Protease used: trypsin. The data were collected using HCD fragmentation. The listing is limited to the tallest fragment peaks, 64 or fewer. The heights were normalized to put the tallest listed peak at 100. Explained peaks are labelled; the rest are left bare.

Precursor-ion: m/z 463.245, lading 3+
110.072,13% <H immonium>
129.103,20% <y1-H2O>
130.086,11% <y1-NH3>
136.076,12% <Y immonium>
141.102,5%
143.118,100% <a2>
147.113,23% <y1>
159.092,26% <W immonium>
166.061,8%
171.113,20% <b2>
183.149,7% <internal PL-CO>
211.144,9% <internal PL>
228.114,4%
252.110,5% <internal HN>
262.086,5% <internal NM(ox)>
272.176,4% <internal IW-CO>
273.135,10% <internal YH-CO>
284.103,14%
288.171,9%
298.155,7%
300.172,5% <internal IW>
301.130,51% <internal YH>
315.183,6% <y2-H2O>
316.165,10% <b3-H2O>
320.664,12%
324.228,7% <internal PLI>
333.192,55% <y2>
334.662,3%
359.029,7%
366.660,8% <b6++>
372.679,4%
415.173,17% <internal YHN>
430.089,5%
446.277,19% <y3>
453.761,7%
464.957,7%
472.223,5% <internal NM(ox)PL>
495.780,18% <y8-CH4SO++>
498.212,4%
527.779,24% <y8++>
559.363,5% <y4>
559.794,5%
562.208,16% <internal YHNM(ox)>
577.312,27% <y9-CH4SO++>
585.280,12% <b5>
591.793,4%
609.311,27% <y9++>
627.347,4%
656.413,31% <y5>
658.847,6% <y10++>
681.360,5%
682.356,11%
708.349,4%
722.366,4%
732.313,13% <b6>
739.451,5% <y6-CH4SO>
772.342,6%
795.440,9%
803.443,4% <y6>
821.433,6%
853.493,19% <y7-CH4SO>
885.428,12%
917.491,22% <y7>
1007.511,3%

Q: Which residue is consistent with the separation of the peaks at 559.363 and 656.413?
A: Difference 97.050, in line with proline (P) (residue mass 97.053).

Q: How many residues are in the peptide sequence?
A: It has 11 residues.

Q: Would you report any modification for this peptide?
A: Yes, it is modified: oxidation on M6.

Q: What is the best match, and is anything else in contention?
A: AVYHNM(ox)PLIWK
Conf.: high

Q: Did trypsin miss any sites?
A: Missed sites: 0.